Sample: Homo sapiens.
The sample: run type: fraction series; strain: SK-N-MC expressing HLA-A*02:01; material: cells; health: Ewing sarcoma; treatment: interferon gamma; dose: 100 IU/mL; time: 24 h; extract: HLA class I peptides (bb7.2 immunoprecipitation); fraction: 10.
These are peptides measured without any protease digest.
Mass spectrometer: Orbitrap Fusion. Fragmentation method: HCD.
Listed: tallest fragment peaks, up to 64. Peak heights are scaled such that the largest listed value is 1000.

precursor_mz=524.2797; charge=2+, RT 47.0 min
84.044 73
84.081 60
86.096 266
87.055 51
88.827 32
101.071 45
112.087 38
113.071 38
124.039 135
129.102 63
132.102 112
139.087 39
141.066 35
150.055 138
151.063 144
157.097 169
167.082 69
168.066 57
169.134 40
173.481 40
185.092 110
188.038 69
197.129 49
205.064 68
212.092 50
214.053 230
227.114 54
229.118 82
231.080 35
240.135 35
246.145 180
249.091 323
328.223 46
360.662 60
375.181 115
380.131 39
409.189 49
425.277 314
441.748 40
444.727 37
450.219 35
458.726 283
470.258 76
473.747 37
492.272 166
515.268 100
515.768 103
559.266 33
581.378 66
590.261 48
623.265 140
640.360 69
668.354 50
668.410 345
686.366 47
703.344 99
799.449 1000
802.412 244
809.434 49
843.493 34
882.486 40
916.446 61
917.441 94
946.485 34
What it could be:
#1 GM[Oxidation]QKELVNL [very high, 98%]
PTMs: oxidation on M2 | Precursor mass error: +1.7 ppm | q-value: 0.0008 | Species: Homo sapiens | Order taken from the database: G1-M2, Q3-E5
Ions assigned:
L/I immonium	86.096
b7	802.412
y2	246.145
y1	132.102
p-NH3 2+	515.768
p-H2O 2+	515.268
b6	703.344
y2-NH3	229.118
E-H2O immonium	84.044
b2	205.064
K-NH3 immonium	84.081
N immonium	87.055
b5	590.261
Q immonium	101.071
b2-CH4SO	141.066
b8-NH3 2+	450.219
y7	843.493
Further peaks fit a co-eluting peptide: TM[Oxidation]MSRPPVL, charge 2, m/z 524.27; its peaks: b2 249.091, y3 328.223, b3 380.131, y4 425.277, y5 581.378, b5 623.265, y6 668.410, y7 799.449, y8 946.485